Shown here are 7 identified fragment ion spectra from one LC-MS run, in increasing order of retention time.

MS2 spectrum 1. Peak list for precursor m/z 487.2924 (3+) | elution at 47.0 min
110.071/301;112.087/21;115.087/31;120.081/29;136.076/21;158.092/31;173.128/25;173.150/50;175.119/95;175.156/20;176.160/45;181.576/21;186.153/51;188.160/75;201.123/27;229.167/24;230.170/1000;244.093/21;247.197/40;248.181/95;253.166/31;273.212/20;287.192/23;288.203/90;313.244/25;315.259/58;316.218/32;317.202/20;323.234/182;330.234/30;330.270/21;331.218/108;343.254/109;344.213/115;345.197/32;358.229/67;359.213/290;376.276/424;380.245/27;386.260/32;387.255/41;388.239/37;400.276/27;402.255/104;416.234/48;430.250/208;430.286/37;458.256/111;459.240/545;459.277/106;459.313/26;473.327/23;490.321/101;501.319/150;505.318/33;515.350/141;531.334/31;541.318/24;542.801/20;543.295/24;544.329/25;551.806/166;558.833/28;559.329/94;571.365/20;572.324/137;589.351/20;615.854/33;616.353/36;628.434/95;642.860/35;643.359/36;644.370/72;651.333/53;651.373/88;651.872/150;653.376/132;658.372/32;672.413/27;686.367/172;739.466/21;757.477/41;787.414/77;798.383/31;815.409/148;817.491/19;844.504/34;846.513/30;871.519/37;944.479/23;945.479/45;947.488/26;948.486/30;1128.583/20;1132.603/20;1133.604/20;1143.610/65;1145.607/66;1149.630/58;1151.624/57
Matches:
1) [TMT6plex]-NDLNELRK[TMT6plex] [99%]
Bonds covered: 6 of 7; Stretches of unproven order: L6-R7
Fragment ions: 376.276 is y1, 323.234 is y3^2, 501.319 is y6^2, 558.833 is y7^2, 344.213 is b1, 459.240 is b2, 572.324 is b3, 686.367 is b4, 815.409 is b5, 542.801 is b7^2, 515.350 is y2-NH3, 628.434 is y3-NH3, 757.477 is y4-NH3, 871.519 is y5-NH3, 798.383 is b5-NH3, 316.218 is a1, 544.329 is a3, 658.372 is a4, 787.414 is a5, 112.087 is imm(R-NH3), 230.170 is tag ion

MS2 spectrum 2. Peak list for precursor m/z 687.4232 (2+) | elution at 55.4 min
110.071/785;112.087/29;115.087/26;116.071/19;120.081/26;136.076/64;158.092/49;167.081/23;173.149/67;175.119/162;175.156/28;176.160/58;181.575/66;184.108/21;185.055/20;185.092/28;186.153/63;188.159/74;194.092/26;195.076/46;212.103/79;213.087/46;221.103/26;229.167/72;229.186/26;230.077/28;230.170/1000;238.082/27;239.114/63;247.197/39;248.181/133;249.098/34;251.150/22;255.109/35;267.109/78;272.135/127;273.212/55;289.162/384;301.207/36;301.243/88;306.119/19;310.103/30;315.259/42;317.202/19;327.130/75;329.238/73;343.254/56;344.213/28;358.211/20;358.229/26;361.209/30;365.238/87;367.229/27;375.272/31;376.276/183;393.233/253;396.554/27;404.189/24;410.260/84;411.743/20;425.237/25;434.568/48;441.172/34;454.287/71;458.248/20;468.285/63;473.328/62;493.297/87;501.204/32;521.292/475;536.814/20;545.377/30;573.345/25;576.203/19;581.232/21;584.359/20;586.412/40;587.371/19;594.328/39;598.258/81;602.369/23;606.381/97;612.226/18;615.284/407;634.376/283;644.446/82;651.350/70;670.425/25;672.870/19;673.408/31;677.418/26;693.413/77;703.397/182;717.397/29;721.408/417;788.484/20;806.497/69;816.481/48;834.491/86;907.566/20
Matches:
1) [TMT6plex]-VVSSAVEPK[TMT6plex] [90%]
Bonds covered: 5 of 8; Stretches of unproven order: V2-S4, V6-E7
Fragment ions: 376.276 is y1, 473.328 is y2, 329.238 is b1, 602.369 is b4, 673.408 is b5, 584.359 is b4-H2O, 301.243 is a1, 230.170 is tag ion

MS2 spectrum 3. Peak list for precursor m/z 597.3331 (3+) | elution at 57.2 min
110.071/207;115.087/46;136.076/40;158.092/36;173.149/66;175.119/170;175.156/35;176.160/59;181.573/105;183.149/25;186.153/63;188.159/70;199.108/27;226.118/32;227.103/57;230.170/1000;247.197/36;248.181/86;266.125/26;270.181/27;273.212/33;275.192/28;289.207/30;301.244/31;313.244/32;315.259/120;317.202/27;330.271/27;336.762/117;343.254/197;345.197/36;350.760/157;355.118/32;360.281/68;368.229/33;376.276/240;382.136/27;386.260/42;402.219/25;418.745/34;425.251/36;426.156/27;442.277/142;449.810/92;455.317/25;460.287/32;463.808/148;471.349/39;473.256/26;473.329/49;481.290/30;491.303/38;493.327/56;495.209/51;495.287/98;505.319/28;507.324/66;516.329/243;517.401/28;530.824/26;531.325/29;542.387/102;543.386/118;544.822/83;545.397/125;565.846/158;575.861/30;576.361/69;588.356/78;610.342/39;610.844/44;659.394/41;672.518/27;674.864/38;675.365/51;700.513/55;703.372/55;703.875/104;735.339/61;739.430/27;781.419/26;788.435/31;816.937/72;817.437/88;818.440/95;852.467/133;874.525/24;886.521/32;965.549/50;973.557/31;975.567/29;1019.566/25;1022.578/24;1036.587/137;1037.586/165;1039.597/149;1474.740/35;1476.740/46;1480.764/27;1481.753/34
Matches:
1) [TMT6plex]-SGK[TMT6plex]EEVMEGPLR [90%]
Bonds covered: 7 of 11; Stretches of unproven order: G2-E5, P10-L11
Fragment ions: 175.119 is y1, 442.277 is y4, 317.202 is b1, 495.287 is b5^2, 544.822 is b6^2, 610.342 is b7^2, 674.864 is b8^2, 703.372 is b9^2, 158.092 is y1-NH3, 368.229 is y3-NH3, 425.251 is y4-NH3, 289.207 is a1, 230.170 is tag ion, 610.844 is b7^2 iso1, 675.365 is b8^2 iso1

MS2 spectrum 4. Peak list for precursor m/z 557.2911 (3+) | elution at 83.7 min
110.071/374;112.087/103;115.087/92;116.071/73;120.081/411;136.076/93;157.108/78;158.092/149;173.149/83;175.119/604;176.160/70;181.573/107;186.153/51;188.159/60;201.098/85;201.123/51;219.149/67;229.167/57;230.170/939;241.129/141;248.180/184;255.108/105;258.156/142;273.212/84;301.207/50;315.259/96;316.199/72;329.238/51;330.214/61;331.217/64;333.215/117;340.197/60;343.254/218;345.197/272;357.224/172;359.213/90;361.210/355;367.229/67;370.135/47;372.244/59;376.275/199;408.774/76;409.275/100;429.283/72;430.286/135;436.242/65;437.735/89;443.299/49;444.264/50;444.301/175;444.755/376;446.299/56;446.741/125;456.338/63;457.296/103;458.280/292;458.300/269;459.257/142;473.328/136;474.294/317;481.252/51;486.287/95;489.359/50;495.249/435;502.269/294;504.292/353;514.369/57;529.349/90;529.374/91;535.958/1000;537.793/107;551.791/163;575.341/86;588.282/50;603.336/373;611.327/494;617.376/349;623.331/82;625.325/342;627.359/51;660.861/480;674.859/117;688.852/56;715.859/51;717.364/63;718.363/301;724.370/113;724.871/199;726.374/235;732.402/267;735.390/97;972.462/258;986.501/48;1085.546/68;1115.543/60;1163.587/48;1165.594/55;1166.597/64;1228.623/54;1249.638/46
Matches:
1) [TMT6plex]-MLEDRDLFVM[Oxidation]R [99%]
Bonds covered: 10 of 10; Stretches of unproven order: none
Fragment ions: 175.119 is y1, 361.210 is b1, 474.294 is b2, 603.336 is b3, 718.363 is b4, 437.735 is b5^2, 495.249 is b6^2, 551.791 is b7^2, 1249.638 is b8, 625.325 is b8^2, 674.859 is b9^2, 157.108 is y1-H2O, 158.092 is y1-NH3, 258.156 is y2-CH4SO, 357.224 is y3-CH4SO, 504.292 is y4-CH4SO, 617.376 is y5-CH4SO, 732.402 is y6-CH4SO, 972.462 is b6-NH3, 1085.546 is b7-NH3, 333.215 is a1, 446.299 is a2, 575.341 is a3, 535.958 is prec-CH4SO^3, 112.087 is imm(R-NH3), 120.081 is imm(F), 230.170 is tag ion

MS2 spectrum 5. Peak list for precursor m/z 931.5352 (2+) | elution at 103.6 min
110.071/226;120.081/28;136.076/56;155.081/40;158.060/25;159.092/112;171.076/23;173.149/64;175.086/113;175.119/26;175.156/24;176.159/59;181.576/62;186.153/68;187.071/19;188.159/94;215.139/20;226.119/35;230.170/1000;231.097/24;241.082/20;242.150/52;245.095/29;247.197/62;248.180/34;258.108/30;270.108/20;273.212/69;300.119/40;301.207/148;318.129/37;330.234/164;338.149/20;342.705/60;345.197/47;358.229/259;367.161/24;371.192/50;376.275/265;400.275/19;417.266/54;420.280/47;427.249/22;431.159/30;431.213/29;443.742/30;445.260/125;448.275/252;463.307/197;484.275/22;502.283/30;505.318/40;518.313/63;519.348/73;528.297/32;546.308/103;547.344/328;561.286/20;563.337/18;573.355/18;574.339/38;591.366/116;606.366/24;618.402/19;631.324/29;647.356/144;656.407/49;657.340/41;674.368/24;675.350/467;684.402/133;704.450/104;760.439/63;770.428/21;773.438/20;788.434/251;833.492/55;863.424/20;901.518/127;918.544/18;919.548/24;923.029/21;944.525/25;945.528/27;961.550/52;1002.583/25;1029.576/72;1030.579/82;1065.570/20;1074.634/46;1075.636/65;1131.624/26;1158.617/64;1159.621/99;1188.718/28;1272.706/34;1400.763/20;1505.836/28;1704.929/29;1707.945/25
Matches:
1) [TMT6plex]-QSTEILQELQSK[TMT6plex] [99%]
Bonds covered: 11 of 11; Stretches of unproven order: none
Fragment ions: 376.275 is y1, 463.307 is y2, 591.366 is y3, 704.450 is y4, 833.492 is y5, 961.550 is y6, 1074.634 is y7, 358.229 is b1, 445.260 is b2, 546.308 is b3, 675.350 is b4, 788.434 is b5, 901.518 is b6, 1029.576 is b7, 1158.617 is b8, 573.355 is y3-H2O, 574.339 is y3-NH3, 944.525 is y6-NH3, 427.249 is b2-H2O, 528.297 is b3-H2O, 657.340 is b4-H2O, 770.428 is b5-H2O, 330.234 is a1, 417.266 is a2, 518.313 is a3, 647.356 is a4, 760.439 is a5, 923.029 is prec-NH3^2, 300.119 is int(STE-H2O), 318.129 is int(STE), 371.192 is int(LQE), 431.213 is int(STEI), 484.275 is int(EILQ), 230.170 is tag ion, 945.528 is y6-NH3 iso1, 1030.579 is b7 iso1

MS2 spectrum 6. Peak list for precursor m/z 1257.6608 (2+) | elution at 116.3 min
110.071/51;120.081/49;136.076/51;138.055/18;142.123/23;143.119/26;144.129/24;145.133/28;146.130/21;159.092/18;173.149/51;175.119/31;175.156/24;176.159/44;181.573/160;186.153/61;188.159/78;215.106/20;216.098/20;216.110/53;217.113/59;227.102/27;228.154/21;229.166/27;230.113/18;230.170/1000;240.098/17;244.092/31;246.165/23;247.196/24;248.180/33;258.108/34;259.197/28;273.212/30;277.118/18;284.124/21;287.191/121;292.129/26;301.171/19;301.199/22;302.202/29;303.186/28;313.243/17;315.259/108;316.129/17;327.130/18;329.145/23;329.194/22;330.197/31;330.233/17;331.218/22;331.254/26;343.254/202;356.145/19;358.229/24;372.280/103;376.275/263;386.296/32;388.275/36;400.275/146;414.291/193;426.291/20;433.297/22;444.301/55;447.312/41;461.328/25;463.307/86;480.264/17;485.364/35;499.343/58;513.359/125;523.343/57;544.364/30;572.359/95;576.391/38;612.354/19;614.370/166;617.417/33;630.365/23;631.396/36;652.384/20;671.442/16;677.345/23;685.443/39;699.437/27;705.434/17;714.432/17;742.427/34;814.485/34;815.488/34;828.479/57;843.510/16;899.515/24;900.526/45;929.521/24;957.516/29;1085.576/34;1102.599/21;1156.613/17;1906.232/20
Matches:
1) [TMT6plex]-LAVWEAAQNGTDEGPEGLAK[TMT6plex] [99%]
Bonds covered: 11 of 19; Stretches of unproven order: A7-E13, P15-E16, G17-L18
Fragment ions: 376.275 is y1, 447.312 is y2, 617.417 is y4, 843.510 is y6, 900.526 is y7, 343.254 is b1, 414.291 is b2, 513.359 is b3, 699.437 is b4, 828.479 is b5, 899.515 is b6, 315.259 is a1, 386.296 is a2, 485.364 is a3, 671.442 is a4, 284.124 is int(EGP), 159.092 is imm(W), 230.170 is tag ion
Another precursor seems to contribute: [TMT6plex]-LTQIETGENVTGM[Oxidation]ELEFK[TMT6plex] (2+), giving 444.301 is b2, 523.343 is y2, 572.359 is b3, 652.384 is y3, 685.443 is b4, 814.485 is b5

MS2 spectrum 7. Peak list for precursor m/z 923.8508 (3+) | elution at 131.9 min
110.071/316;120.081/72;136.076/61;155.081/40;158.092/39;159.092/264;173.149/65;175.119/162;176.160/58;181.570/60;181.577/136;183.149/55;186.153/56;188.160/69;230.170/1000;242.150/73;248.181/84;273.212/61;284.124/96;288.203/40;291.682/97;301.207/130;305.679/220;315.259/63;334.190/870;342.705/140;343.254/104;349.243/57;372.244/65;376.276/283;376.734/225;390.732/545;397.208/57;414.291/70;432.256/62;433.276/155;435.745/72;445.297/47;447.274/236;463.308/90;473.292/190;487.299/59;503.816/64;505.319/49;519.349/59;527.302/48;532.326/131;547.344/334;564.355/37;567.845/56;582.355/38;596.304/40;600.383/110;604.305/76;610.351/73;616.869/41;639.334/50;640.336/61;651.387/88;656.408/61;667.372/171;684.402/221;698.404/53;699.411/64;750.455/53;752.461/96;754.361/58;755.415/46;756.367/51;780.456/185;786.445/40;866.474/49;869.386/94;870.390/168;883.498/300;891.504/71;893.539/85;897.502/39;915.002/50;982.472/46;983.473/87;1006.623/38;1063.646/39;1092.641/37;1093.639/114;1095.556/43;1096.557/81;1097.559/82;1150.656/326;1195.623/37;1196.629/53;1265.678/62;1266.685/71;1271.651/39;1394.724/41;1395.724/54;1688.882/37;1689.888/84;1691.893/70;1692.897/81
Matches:
1) [TMT6plex]-AATHGLILGALQEDGPLPGELAQLR [99%]
Bonds covered: 20 of 24; Stretches of unproven order: L11-Q12, P16-L17, G19-E20, A22-Q23
Fragment ions: 175.119 is y1, 288.203 is y2, 487.299 is y4, 600.383 is y5, 786.445 is y7, 883.498 is y8, 1093.639 is y10, 1150.656 is y11, 1265.678 is y12, 1394.724 is y13, 301.207 is b1, 372.244 is b2, 473.292 is b3, 610.351 is b4, 305.679 is b4^2, 667.372 is b5, 334.190 is b5^2, 780.456 is b6, 390.732 is b6^2, 893.539 is b7, 447.274 is b7^2, 1006.623 is b8, 503.816 is b8^2, 1063.646 is b9, 532.326 is b9^2, 567.845 is b10^2, 158.092 is y1-NH3, 866.474 is y8-NH3, 1688.882 is y16-H2O, 1689.888 is y16-NH3, 273.212 is a1, 445.297 is a3, 582.355 is a4, 752.461 is a6, 155.081 is int(GP), 242.150 is int(LQ), 284.124 is int(PGE), 397.208 is int(LPGE), 596.304 is int(PGELAQ), 110.071 is imm(H), 230.170 is tag ion, 1266.685 is y12 iso1, 1395.724 is y13 iso1
Another precursor seems to contribute: [TMT6plex]-FFDDDLLVSTSK[TMT6plex] (2+), giving 376.276 is y1, 463.308 is y2, 564.355 is y3, 639.334 is b3, 651.387 is y4, 750.455 is y5, 754.361 is b4, 869.386 is b5, 982.472 is b6, 1095.556 is b7

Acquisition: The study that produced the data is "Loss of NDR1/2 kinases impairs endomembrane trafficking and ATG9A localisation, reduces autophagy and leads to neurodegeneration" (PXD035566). The sample analysed here came from Mus musculus. Sample conditions: strain: C57BL/6J background; material: hippocampus; time: postnatal day 20; extract: total proteome (phospho-enrichment flow-through), high-pH reversed-phase fraction; tmt mix: 5 control and 5 Ndr1/2 double knockout hippocampi; fraction: high-pH fraction 4. Proteins were digested with trypsin. Setup: Orbitrap Eclipse, HCD.